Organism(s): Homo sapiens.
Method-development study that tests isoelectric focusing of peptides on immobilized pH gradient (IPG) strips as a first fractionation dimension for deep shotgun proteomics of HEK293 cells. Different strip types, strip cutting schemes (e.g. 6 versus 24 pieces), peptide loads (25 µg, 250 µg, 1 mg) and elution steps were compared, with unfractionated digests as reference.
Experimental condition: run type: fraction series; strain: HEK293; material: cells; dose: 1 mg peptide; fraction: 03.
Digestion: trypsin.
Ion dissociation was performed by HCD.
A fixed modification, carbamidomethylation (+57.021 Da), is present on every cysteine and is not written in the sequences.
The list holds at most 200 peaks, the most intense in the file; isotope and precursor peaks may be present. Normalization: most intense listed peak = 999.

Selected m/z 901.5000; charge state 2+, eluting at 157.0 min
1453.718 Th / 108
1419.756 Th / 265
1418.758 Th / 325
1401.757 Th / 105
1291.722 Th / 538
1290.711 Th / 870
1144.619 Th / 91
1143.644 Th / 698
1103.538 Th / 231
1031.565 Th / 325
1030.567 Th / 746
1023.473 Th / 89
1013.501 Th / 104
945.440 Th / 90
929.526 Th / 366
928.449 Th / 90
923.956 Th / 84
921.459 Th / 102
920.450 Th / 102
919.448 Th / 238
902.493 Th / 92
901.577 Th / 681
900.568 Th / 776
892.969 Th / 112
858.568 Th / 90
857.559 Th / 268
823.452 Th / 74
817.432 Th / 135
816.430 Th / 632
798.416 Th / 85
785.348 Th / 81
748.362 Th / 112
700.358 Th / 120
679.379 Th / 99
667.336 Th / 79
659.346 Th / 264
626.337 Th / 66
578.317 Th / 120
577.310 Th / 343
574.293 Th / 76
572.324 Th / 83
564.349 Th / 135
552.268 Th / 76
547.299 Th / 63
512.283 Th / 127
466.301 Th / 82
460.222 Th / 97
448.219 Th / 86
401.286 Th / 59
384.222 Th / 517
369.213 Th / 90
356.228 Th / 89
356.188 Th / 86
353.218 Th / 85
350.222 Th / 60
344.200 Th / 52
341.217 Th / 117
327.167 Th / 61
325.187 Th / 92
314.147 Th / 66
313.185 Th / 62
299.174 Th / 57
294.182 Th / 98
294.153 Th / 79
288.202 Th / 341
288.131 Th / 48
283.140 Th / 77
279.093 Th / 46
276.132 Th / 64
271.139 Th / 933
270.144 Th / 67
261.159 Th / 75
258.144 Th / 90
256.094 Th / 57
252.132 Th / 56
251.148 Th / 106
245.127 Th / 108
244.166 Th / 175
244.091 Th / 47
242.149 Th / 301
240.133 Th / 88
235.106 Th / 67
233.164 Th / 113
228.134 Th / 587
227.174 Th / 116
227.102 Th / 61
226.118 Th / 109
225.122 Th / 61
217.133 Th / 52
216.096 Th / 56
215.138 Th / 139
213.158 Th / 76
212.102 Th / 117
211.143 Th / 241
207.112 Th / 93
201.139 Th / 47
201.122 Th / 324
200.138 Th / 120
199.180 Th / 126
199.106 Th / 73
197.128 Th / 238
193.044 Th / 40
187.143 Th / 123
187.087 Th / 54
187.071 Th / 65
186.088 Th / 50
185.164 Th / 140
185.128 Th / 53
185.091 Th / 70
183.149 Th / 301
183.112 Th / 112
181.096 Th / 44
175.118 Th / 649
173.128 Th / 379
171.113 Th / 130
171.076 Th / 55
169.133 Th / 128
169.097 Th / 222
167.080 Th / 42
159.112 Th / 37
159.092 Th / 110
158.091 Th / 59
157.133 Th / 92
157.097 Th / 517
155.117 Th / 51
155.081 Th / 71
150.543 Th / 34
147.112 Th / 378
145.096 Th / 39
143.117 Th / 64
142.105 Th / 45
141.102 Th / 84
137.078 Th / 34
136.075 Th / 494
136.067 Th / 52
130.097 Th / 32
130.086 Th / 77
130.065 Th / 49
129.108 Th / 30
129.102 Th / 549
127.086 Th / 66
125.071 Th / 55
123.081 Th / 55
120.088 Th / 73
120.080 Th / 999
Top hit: [Carbamyl]-LNLQFLTLHDYLLR (confident, 99%)
Chemical formula: C84H132N22O22
Monoisotopic mass: 1800.9887 Da
Mass error: -1.8 ppm
Cleavages seen: 13 of 13
From protein: RNA helicase aquarius (AQR, O60306)
Position in protein: 455-468
Organism: Homo sapiens
Residues the ladder does not order: none
Ion assignments:
ion	m/z
imm. F	120.080
a1	129.102
imm. Y	136.075
imm. Y isotope	137.078
b1	157.097
y1-17	158.091
y1	175.118
internal LT-28	187.143
internal LT-18	197.128
internal LL-28	199.180
internal NL-28	200.138
internal LT	215.138
internal LL	227.174
internal NL	228.134
internal FL-28	233.164
internal LQ	242.149
internal LH	251.148
internal FL	261.159
b2	271.139
internal QF	276.132
y2	288.202
a3	356.228
b3	384.222
y3	401.286
b4	512.283
y4	564.349
y9^2+	572.324
b5	659.346
y5	679.379
y6-18	798.416
y6	816.430
y6 isotope	817.432
y13^2+	823.452
prec-17^2+	892.969
y7	929.526
y8	1030.567
y8 isotope	1031.565
y9	1143.644
y10	1290.711
y10 isotope	1291.722
y11-17	1401.757
y11	1418.758
y11 isotope	1419.756